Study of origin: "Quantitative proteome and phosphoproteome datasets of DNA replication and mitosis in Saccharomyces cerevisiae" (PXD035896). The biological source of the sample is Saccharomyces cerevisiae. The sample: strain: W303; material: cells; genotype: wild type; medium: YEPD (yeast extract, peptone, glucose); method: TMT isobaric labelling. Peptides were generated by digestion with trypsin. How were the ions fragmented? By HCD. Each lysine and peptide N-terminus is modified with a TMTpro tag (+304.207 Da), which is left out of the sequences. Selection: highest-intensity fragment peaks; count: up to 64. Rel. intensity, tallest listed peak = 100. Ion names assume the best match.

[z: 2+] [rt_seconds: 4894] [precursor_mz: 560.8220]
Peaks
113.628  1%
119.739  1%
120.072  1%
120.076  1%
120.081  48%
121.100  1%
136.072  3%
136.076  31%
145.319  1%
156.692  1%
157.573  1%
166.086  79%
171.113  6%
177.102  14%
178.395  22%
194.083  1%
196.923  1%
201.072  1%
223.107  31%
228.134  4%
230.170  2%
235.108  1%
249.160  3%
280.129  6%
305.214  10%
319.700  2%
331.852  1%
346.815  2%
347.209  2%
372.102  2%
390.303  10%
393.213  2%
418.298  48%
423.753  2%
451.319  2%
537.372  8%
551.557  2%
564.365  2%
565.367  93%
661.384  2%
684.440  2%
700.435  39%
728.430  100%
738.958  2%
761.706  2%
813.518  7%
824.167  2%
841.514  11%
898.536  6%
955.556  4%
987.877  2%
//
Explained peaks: 166.086 -> y1; 223.107 -> y2; 280.129 -> y3; 393.213 -> y4; 418.298 -> b1; 565.367 -> b2; 728.430 -> b3; 841.514 -> b4; 898.536 -> b5; 955.556 -> b6; 390.303 -> a1; 537.372 -> a2; 700.435 -> a3; 813.518 -> a4; 171.113 -> int. IG; 228.134 -> int. IGG; 120.081 -> immonium F; 136.076 -> immonium Y; 305.214 -> cleaved tag
Top hit: LFYIGGF 0.98
Chemical formula: C51[13C]7H82N8[15N]2O12
Bonds covered: 6 of 6
Protein's organism: Saccharomyces cerevisiae
Precursor neutral mass: 1119.629 Da
Order taken from the database: none